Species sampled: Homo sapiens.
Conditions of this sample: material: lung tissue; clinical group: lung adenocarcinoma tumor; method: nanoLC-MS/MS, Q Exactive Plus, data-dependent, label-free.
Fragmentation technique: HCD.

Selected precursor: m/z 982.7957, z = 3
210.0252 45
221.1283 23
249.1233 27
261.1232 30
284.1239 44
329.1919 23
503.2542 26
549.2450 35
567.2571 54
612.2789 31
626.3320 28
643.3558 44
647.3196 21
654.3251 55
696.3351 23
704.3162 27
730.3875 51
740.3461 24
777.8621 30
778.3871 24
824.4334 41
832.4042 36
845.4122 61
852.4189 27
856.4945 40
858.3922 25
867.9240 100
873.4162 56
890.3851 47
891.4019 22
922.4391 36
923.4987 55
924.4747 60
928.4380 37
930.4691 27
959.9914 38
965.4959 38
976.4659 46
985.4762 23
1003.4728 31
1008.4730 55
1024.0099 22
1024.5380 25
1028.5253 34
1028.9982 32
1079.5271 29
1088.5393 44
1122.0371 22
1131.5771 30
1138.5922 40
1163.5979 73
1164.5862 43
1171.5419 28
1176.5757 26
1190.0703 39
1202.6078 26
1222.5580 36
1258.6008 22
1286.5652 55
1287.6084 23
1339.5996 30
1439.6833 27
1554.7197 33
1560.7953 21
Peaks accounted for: 261.12: b2, 503.25: b4, 549.25: y4-H2O, 567.26: y4, 654.33: b11-NH3(2+), 696.34: y10(2+), 704.32: y5, 777.86: b13(2+), 890.39: y6, 923.50: b8, 976.47: precursor-H2O(3+), 985.48: y7-H2O, 1003.47: y7, 1024.54: b9, 1131.58: y8, 1138.59: b10, 1190.07: b19(2+), 1258.60: b20(2+), 1286.57: y20(2+), 1439.68: b12, 1554.72: b13
Putative peptide: YPIEHGIITNWDDMEKIWHHTFY picked at isotope +1, probability 0.90
Formula: C139H189N33O37S; Theoretical neutral mass: 2944.3643 Da; Order not fixed by the main ion series: Y1-P2, H5-I8, W11-D12, M14-E15, T21-Y23